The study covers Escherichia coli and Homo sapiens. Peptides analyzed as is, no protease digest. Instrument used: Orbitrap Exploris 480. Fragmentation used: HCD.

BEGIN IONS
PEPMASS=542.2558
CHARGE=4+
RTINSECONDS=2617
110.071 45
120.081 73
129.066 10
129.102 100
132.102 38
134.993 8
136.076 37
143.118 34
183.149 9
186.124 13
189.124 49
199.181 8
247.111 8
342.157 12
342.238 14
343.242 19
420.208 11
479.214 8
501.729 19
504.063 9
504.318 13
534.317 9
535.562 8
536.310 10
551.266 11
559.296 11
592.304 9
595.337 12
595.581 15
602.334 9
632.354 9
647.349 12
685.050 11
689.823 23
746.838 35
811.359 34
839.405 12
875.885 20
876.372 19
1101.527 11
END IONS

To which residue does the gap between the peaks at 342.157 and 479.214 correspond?
The spacing of 137.057 matches histidine (H), whose residue mass is 137.059.

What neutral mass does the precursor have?
A neutral mass of 2164.994 Da follows from (m/z − 1.00728) × 4.

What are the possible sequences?
1) GFHHIDSAHVYNNEEQVGL, 0.99

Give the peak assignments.
immonium F = 120.081, y2 = 189.124, immonium H = 110.071, y1 = 132.102, immonium Y = 136.076, b13 2+ = 746.838, b14 2+ = 811.359, b12 2+ = 689.823, b15 2+ = 875.885, b9 2+ = 501.729, b3 = 342.157, b10 2+ = 551.266, b10 = 1101.527, b5 = 592.304, b4 = 479.214